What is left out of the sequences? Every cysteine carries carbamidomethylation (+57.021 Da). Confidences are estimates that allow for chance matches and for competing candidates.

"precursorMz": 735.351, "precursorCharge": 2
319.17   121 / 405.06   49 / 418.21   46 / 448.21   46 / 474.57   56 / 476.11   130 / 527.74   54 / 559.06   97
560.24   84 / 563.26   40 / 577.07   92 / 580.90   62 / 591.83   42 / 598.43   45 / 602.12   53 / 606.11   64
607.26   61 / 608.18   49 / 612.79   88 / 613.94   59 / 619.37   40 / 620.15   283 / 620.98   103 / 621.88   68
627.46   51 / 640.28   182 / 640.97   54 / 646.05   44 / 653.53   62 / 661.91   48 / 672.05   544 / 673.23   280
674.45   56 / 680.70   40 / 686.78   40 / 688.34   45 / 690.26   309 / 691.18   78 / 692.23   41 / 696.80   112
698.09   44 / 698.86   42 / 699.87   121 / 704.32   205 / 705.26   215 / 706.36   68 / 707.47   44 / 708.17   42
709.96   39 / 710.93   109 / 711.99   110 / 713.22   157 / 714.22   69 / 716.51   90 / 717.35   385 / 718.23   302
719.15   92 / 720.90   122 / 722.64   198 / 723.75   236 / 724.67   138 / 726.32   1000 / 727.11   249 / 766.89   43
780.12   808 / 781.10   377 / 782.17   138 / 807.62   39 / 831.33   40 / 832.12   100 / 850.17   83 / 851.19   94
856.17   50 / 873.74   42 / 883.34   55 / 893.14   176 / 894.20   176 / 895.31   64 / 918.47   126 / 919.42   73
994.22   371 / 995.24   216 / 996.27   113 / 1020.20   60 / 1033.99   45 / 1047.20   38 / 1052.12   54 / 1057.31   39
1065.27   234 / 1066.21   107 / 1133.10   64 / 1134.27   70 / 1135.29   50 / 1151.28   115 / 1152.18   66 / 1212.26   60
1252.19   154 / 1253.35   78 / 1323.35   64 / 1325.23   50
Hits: {"GAEFATICN(deam)SVTAK": "probable, 95%"}
Modifications: deamidation on N9 | Matched intensity: 51% | Backbone bonds with an ion: 9 of 13 | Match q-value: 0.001 | Observed mass: 1468.687 Da
Peak identities:
319.17 y3
405.06 b4
418.21 y4
476.11 b5
559.06 b6-H2O
577.07 b6
602.12 y6-H2O
620.15 y6
620.98 y6 M+1
672.05 b7-H2O
673.23 b7-H2O M+1
690.26 b7
691.18 b7 M+1
726.32 prec-H2O(2+)
780.12 y7
781.10 y7 M+1
832.12 b8-H2O
850.17 b8
893.14 y8
994.22 y9
995.24 y9 M+1
1047.20 y10-H2O
1052.12 b10
1065.27 y10
1066.21 y10 M+1
1134.27 b11-NH3
1135.29 b11-NH3 M+1
1151.28 b11
1152.18 b11 M+1
1212.26 y11
1252.19 b12
1253.35 b12 M+1

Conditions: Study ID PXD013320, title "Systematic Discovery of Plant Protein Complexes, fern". This sample is of Ceratopteris richardii origin. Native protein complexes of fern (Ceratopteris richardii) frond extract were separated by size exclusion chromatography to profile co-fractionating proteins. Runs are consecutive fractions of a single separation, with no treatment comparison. Proteins were digested with trypsin. Spectra were acquired on Orbitrap Fusion. Fragment m/z values are accurate only to about 0.5.